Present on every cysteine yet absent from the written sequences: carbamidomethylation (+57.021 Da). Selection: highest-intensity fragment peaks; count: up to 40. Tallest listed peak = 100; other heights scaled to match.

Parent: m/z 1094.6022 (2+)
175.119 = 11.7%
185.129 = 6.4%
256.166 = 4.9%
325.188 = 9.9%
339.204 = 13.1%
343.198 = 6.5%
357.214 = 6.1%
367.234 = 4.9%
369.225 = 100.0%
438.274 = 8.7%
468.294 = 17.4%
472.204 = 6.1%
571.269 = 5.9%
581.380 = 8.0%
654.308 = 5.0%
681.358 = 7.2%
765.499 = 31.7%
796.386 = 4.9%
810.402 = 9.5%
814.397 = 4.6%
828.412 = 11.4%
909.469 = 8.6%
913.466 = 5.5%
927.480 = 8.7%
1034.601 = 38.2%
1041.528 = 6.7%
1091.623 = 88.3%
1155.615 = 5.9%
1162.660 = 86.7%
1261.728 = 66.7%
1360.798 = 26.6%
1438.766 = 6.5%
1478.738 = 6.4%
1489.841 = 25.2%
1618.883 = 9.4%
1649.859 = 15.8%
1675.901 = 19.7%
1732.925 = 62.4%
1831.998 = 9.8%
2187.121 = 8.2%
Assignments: 175.119 (y(1) +R), 369.225 (y(3) +PP), 468.294 (y(4) +V), 581.380 (y(5) +I), 765.499 (y(7) +AI), 1034.601 (y(10) +PGD), 1091.623 (y(11) +G), 1162.660 (y(12) +A), 1261.728 (y(13) +V), 1360.798 (y(14) +V), 1489.841 (y(15) +E), 1618.883 (y(16) +E), 1675.901 (y(17) +G), 1732.925 (y(18) +G), 1831.998 (y(19) +V), 185.129 (b(2) +IA), 256.166 (b(3) +A), 357.214 (b(4) +T), 828.412 (b(9)), 927.480 (b(10) +V), 339.204 (b(4)-H2O), 438.274 (b(5)-H2O), 681.358 (b(8)-H2O), 810.402 (b(9)-H2O), 909.469 (b(10)-H2O), 325.188 (int(VAGP)), 343.198 (int(AATV))
Putative IDs:
* IAATVGGEEVVAGPGDAIIVPPR | 99%
Modified residues: none | Calculated monoisotopic mass: 2187.1899 Da | Precursor error: -0.0 ppm | Matched intensity: 89% | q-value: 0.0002 | Protein match: Cupin domain protein (SRIMR7_40195, A0ABY3ZIZ9) | Position in protein: 63-85 | Species: Streptomyces rimosus | Stretches of unproven order: I1-A2, P14-D16, A17-I18

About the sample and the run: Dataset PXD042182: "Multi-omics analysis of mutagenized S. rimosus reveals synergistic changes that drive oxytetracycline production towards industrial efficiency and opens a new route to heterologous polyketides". Source species: Streptomyces rimosus subsp. rimosus. Sample details: material: cells. Peptides were generated by digestion with trypsin. For these measurements the instrument was Q Exactive HF. Note that fragments of known charge are reported as if singly charged.